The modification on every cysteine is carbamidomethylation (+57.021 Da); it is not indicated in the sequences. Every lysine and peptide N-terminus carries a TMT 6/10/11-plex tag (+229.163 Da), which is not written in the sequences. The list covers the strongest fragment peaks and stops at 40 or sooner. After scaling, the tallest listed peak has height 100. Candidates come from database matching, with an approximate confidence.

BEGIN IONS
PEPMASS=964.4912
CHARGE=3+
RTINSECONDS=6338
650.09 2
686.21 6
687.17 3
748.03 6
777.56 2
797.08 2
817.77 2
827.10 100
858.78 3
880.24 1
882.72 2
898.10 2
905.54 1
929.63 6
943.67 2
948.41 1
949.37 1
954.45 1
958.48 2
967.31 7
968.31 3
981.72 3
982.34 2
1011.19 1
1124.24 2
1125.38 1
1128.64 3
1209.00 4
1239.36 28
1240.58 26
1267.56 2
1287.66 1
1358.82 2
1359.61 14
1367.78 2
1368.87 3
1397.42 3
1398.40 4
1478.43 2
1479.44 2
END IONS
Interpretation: EYQFTILDVRPAFDSFSAVWDR
Reliability: 99%
Modifications: only the fixed ones | Formula: C132[13C]4H196N31[15N]O38 | Monoisotopic mass: 2890.4493 Da | Mass error: +0.9 ppm | Share of listed intensity explained: 62% | Bonds covered: 5 of 21 | Protein match: Holocytochrome c-type synthase (Hccs, P53702) | Residues: 241-262 | Species: Mus musculus | Measured neutral mass: 2890.452 Da
Ions assigned:
ion	m/z
y8	967.31
y12	1397.42
y14^2	827.10
b4	797.08
b8	1239.36
b21^2	1359.61
y14-H2O^2	817.77
prec-H2O^3	958.48
y8 isotope	968.31

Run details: The sample material stems from Mus musculus. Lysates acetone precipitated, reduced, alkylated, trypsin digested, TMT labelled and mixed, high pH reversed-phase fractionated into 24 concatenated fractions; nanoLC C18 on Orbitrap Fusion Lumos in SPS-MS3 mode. Enzyme: trypsin. The data were collected using CID fragmentation. Fragment m/z values are accurate only to about 0.5.